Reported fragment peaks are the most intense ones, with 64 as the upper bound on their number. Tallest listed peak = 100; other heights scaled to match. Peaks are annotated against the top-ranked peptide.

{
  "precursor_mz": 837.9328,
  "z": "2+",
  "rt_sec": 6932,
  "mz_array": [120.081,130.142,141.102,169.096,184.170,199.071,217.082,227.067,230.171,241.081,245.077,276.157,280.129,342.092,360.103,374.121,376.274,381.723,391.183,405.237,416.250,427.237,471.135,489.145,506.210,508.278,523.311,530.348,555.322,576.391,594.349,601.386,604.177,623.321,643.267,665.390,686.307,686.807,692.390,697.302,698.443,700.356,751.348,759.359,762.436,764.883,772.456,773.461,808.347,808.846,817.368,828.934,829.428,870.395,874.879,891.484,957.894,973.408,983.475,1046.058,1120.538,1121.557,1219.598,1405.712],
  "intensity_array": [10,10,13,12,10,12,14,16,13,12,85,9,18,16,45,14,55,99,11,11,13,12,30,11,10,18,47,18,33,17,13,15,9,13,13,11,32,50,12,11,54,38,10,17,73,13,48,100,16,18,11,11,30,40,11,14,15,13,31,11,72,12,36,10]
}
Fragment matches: 276.16 -> y2 +EK; 391.18 -> y3 +D; 506.21 -> y4 +D; 643.27 -> y5 +H; 870.40 -> y7 +NL; 983.48 -> y8 +L; 1120.54 -> y9 +H; 1219.60 -> y10 +V; 555.32 -> b5; 692.39 -> b6 +H; 700.36 -> b12²⁺; 764.88 -> b13²⁺ +E; 508.28 -> b9-NH3²⁺; 828.93 -> prec-H2O²⁺; 829.43 -> prec-NH3²⁺; 342.09 -> internal DDE-H2O; 360.10 -> internal DDE
First choice: AAQK[Carbamidomethyl]VHLNLHDDEK [toss-up] or [Carbamidomethyl]-AAQKVHLNLHDDEK [long shot]
Observed mass: 1673.851 Da

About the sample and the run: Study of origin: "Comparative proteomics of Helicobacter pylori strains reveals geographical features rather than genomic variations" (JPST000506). Sample conditions: organism: Helicobacter pylori. The protein sample was treated with trypsin for digestion.